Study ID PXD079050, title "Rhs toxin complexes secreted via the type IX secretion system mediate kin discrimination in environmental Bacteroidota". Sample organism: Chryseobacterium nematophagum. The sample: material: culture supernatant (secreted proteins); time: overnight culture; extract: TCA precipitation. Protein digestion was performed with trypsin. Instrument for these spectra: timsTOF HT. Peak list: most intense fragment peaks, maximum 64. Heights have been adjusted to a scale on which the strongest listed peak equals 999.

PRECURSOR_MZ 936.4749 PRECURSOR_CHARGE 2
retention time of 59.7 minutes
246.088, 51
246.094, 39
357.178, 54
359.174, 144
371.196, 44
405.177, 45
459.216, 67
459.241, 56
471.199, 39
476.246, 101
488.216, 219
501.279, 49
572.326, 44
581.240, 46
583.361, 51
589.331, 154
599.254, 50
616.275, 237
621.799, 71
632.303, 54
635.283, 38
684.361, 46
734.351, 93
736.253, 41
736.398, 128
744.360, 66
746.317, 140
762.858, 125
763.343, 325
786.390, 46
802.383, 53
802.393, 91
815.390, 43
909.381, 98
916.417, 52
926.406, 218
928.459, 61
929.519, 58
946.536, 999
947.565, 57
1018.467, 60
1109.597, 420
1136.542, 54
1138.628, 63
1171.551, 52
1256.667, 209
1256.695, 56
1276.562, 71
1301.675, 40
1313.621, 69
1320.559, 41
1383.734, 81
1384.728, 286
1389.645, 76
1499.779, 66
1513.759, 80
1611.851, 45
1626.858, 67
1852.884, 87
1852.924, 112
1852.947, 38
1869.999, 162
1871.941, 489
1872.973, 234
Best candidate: MNIEQFYPLFLQSNK
Conf.: 99%
Modified residues: none
Precursor mass error: +3.5 ppm
Intensity explained: 63%
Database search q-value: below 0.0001
Source protein: UDP-N-acetylmuramoyl-tripeptide--D-alanyl-D-alanine ligase (murF, A0A3M7LBW2)
Protein positions: 1-15
Species: Chryseobacterium nematophagum
Order taken from the database: M1-N2, P8-L9, Q12-K15
Fragment assignments:
* 476.246 = y4
* 589.331 = y5
* 736.398 = y6
* 946.536 = y8
* 1109.597 = y9
* 1256.667 = y10
* 1384.728 = y11
* 1513.759 = y12
* 1626.858 = y13
* 246.088 = b2
* 359.174 = b3
* 488.216 = b4
* 616.275 = b5
* 763.343 = b6
* 926.406 = b7
* 1136.542 = b9
* 459.216 = y4-NH3
* 599.254 = b5-NH3
* 746.317 = b6-NH3
* 909.381 = b7-NH3
* 1871.941 = parent
* 357.178 = internal-NIE
* 405.177 = internal-EQF